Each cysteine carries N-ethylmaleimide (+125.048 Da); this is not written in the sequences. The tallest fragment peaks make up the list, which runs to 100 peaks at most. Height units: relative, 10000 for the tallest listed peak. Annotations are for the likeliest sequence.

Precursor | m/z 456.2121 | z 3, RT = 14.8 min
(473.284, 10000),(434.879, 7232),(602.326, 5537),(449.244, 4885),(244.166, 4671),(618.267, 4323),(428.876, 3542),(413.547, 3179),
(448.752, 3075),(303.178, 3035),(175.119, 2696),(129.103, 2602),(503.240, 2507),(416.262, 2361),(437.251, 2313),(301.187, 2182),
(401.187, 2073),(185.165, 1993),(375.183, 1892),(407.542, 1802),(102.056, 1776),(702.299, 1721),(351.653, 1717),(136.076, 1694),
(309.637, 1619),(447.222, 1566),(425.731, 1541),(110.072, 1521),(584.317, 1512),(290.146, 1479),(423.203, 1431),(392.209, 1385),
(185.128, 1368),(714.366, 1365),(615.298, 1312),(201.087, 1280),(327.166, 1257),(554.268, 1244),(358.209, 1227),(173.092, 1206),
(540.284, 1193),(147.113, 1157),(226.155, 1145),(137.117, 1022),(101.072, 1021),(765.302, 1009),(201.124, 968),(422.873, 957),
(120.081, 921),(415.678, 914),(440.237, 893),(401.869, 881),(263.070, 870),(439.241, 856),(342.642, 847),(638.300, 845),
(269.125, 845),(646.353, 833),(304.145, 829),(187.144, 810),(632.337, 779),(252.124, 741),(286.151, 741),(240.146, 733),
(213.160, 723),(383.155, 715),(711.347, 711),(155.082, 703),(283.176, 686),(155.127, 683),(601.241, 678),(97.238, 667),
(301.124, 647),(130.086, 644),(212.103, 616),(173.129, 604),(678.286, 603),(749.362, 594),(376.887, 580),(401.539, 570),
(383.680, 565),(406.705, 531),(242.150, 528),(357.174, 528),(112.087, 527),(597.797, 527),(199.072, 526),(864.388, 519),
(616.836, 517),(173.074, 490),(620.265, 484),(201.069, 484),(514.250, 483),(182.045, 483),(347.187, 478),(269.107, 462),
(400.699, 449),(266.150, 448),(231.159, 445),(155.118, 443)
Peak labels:
175.119  y1 +R
303.178  y2 +Q
416.262  y3 +L
473.284  y4 +G
602.326  y5 +E
749.362  y6 +M[+15.9949]
864.388  y7 +D
304.145  b2 +RM[+15.9949]
375.183  b3 +A
503.240  b4 +Q
252.124  b4^2+
618.267  b5 +D
309.637  b5^2+
765.302  b6 +M[+15.9949]
383.155  b6^2+
286.151  y2-NH3
584.317  y5-H2O
240.146  b2-CH4SO
357.174  b3-H2O
439.241  b4-CH4SO
554.268  b5-CH4SO
601.241  b5-NH3
301.124  b5-NH3^2+
347.187  a3
434.879  prec-CH4SO^3+
101.072  imm. Q
102.056  imm. E
112.087  imm. R-NH3
Suggested sequence: RM[+15.9949]AQDM[+15.9949]EGLQR (99%)
PTMs: oxidation on M2 and oxidation on M6
Molecular formula: C52H91N19O20S2
Calculated monoisotopic mass: 1365.6129 Da
Precursor mass error: +1.1 ppm
Share of listed intensity explained: 39%
Observed mass: 1365.614 Da

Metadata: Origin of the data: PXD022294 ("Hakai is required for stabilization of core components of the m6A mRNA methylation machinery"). The sample is from Drosophila melanogaster. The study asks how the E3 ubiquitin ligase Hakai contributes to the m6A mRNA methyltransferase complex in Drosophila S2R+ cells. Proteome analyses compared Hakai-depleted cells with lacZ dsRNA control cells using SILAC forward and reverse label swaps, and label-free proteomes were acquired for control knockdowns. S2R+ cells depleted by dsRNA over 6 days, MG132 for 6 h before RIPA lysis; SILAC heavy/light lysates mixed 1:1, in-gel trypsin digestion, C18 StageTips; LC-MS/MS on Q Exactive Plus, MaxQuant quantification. The protease used was trypsin. Peptides were fragmented with HCD and the spectra were recorded on Q Exactive Plus.